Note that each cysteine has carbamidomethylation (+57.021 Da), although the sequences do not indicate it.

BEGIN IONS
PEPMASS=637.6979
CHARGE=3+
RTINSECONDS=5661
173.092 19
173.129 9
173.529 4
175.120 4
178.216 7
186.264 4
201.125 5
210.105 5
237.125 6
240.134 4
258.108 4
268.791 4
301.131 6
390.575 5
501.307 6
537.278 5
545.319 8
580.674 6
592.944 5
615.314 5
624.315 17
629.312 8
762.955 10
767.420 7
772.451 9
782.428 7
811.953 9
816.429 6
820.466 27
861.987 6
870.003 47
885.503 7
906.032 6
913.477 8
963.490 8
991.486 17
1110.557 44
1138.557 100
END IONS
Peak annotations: y1 at 175.120, y4 at 545.319, y6 at 772.451, y12++ at 762.955, y13++ at 820.466, y14++ at 870.003, b2 at 173.092, b8 at 913.477, y13-NH3++ at 811.953
Possible peptides: {"TAVDQIREILNINQKR": "90%"}
Error: +1.1 ppm
Backbone bonds with an ion: 7 of 15
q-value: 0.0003
Measured neutral mass: 1910.072 Da

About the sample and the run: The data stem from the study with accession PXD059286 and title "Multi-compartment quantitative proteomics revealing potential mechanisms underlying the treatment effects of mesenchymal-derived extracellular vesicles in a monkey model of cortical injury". The biological material was derived from Macaca mulatta. Experimental condition: material: depleted plasma; health: cortical injury of primary motor cortex; time: 14 days after injury (before second infusion). Proteins were proteolysed with trypsin. Note that the data were acquired on Orbitrap Fusion Lumos with HCD fragmentation.